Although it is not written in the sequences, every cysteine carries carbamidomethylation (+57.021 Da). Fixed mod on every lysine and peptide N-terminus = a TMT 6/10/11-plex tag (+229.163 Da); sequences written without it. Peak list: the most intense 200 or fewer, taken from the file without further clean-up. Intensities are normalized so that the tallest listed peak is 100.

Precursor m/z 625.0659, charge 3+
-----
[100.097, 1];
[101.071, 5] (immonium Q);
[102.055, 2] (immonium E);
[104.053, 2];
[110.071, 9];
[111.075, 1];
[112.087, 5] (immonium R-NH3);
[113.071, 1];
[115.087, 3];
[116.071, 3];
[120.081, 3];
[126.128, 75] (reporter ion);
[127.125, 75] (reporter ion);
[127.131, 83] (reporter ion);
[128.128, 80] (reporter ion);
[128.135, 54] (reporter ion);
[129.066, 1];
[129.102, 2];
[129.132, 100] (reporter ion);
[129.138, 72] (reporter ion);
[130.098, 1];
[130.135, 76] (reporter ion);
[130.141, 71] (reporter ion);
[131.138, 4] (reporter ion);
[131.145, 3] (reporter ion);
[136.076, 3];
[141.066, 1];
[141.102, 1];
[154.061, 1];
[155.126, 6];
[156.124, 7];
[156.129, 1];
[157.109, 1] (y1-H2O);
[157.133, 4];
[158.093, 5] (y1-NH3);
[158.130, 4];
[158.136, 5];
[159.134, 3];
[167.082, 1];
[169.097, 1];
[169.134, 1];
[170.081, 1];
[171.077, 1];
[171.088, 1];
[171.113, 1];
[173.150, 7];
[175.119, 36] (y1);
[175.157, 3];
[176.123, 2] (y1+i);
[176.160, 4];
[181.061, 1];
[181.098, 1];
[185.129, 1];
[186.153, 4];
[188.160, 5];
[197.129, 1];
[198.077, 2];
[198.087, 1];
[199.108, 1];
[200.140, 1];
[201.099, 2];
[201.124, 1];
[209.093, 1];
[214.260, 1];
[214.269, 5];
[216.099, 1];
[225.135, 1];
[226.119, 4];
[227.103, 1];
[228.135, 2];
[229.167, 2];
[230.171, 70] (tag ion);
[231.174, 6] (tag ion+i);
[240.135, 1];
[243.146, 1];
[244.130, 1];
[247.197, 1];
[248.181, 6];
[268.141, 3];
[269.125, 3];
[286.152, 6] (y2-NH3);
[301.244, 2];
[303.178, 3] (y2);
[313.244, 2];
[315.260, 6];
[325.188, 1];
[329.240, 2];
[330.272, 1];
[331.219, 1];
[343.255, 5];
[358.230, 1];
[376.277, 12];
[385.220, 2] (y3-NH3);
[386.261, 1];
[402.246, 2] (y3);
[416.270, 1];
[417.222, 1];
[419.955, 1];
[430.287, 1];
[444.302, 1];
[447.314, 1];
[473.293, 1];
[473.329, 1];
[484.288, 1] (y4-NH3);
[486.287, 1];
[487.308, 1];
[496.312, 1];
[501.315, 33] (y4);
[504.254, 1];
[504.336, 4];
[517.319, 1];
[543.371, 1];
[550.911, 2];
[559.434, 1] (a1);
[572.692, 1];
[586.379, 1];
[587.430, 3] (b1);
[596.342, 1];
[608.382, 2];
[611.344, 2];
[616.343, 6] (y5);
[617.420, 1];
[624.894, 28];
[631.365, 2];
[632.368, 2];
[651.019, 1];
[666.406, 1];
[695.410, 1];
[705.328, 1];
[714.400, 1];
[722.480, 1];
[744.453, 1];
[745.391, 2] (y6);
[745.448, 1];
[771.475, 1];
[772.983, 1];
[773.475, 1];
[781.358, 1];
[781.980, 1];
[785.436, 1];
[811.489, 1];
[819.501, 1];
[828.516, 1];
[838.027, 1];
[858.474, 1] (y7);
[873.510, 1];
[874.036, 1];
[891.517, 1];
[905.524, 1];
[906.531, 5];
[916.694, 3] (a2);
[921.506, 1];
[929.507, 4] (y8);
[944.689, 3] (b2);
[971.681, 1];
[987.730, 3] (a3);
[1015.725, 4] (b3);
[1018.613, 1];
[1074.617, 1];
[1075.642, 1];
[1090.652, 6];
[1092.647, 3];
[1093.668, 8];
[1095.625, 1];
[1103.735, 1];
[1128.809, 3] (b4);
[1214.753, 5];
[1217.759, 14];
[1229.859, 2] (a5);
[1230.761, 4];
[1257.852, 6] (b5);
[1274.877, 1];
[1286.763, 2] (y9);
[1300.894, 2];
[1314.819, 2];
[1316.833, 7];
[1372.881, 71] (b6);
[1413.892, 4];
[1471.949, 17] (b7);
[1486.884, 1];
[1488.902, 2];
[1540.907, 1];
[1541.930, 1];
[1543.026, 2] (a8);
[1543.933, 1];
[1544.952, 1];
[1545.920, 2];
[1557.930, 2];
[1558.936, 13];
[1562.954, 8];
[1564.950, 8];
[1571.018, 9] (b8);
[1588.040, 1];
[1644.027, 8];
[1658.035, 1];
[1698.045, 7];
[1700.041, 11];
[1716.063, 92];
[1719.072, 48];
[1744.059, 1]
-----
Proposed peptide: KKALEDVVQR (confident)
Mods: only the fixed ones
Monoisotopic mass: 1872.1765 Da
Mass error: -0.3 ppm
Cleavages seen: 9 of 9
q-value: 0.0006
Protein: Zinc finger protein 638 (ZNF638, Q14966)
Observed mass: 1872.176 Da
Stretches of unproven order: none

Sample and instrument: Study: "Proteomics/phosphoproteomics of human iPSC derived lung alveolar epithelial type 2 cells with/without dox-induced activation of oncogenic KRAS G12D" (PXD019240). In terms of species, the sample is from Homo sapiens. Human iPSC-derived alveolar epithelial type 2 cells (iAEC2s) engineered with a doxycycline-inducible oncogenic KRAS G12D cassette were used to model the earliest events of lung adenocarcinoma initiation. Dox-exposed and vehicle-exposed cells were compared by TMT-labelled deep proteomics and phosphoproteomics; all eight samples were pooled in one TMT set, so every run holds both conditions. Sample conditions: strain: iPSC line with NKX2-1 GFP and SFTPC tdTomato reporters; material: iPSC-derived alveolar epithelial type 2 cells; genotype: doxycycline-inducible KRAS G12D in AAVS1; extract: whole proteome; tmt mix: doxycycline vs vehicle. Cleavage enzyme: trypsin. Acquisition was done on Q Exactive HF-X. Where isotope peaks gave a fragment's charge, it was converted to its singly charged m/z.